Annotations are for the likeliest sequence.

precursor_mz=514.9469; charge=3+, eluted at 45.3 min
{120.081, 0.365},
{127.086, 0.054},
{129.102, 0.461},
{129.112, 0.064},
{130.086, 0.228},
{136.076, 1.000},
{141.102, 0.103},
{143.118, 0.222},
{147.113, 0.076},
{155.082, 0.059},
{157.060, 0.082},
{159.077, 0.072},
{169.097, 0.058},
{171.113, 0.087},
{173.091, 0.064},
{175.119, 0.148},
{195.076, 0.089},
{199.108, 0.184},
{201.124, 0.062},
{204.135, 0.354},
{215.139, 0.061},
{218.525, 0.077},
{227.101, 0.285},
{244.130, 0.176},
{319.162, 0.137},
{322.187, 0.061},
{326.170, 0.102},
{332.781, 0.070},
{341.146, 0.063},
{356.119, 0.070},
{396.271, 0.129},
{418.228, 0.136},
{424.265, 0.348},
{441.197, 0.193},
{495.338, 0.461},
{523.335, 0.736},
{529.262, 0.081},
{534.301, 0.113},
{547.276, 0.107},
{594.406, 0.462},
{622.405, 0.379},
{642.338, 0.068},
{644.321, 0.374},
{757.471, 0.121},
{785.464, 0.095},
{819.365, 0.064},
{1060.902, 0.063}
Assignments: 127.086 [internal GP-CO]; 129.102 [y(1)-H2O]; 129.112 [a(1)]; 130.086 [y(1)-NH3]; 136.076 [imm. Y]; 147.113 [y(1)]; 155.082 [internal GP]; 199.108 [internal PE-CO]; 204.135 [y(2)]; 227.101 [internal PE]; 319.162 [y(3)]; 326.170 [internal PEV]; 341.146 [internal NPE]; 396.271 [a(4)]; 418.228 [y(4)]; 424.265 [b(4)]; 441.197 [internal PEVD]; 495.338 [a(5)]; 523.335 [b(5)]; 529.262 [y(5)-H2O]; 547.276 [y(5)]; 594.406 [a(6)]; 622.405 [b(6)]; 644.321 [y(6)]; 757.471 [a(7)]; 785.464 [b(7)]
Possible identities:
  RGPLVVYNPEVDGK (high)
Modifications: none
Chemical formula: C69H111N19O21
Calculated mass: 1541.8202 Da
Cleavages seen: 10 of 13
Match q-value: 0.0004

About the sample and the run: Sample details: material: conidial surface peptides (trypsin shaving); medium: potato dextrose agar. Cleaved with trypsin. Tandem mass spectra were obtained on Q Exactive HF.